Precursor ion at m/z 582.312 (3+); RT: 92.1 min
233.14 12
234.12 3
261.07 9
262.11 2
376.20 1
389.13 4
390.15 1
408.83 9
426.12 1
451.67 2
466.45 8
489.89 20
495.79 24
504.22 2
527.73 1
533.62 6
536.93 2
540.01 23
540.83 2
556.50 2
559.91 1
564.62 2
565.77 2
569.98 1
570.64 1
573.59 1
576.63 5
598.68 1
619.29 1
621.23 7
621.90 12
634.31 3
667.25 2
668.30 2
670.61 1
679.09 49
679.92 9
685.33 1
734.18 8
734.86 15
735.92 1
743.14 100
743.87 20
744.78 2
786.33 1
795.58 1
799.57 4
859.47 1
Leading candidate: FLQDYFDGNLK(+229.16)R
Estimated confidence: 0.99
PTMs: a TMT 6/10/11-plex tag on K11; Calculated mass: 1743.9147 Da; Explained intensity: 65%; Cleavages seen: 6 of 11; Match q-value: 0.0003; Source protein: Protein disulfide-isomerase A3 (PDIA3, P30101); Position in protein: 352-363; Taxon: Homo sapiens; Stretches of unproven order: D7-R12
Ion assignments: {"a2": 233.14, "b2": 261.07, "b3": 389.13, "b3 iso1": 390.15, "y5^2 or y8-H2O^3": 408.83, "y6^2": 466.45, "y10^3": 495.79, "b4": 504.22, "y11^3": 533.62, "y7^2": 540.01, "y8^2": 621.23, "y9^2": 679.09, "y10^2": 743.14}

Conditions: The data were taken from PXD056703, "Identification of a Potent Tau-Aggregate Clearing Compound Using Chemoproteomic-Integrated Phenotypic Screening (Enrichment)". The sample comes from Homo sapiens. Sample details: strain: SH-SY5Y; material: cell lysate; extract: streptavidin enrichment of probe-labelled proteins. The proteins underwent trypsin digestion. Which instrument and fragmentation? Orbitrap Fusion Lumos and CID. Expect fragment mass errors of up to 0.5 m/z.